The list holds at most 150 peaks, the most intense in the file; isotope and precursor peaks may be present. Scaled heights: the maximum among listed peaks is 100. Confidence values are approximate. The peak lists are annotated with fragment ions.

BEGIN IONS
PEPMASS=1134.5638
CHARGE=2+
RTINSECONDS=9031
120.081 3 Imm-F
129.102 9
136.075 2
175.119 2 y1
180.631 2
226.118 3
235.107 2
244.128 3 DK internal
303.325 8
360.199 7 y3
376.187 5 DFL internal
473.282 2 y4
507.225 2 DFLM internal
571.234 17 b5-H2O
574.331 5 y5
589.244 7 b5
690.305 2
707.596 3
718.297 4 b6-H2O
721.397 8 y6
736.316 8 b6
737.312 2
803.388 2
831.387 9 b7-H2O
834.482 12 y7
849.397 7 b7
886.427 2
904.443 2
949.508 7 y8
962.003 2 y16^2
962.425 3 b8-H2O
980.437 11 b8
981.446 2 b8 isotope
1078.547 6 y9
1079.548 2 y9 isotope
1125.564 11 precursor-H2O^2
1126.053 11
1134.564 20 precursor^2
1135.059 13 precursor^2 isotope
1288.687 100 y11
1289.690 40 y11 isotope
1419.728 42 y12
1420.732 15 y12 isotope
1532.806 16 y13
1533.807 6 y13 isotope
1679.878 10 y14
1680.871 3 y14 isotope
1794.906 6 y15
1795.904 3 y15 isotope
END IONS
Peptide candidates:
1. ETDKDFLMPIEDIFTIQGR (prob. 99%)
Mods: none
Precursor mass error: -0.6 ppm
Matched intensity: 90%
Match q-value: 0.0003
Neutral mass: 2267.113 Da

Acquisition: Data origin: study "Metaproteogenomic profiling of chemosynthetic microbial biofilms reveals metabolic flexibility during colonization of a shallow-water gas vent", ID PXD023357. Proteins were digested with trypsin.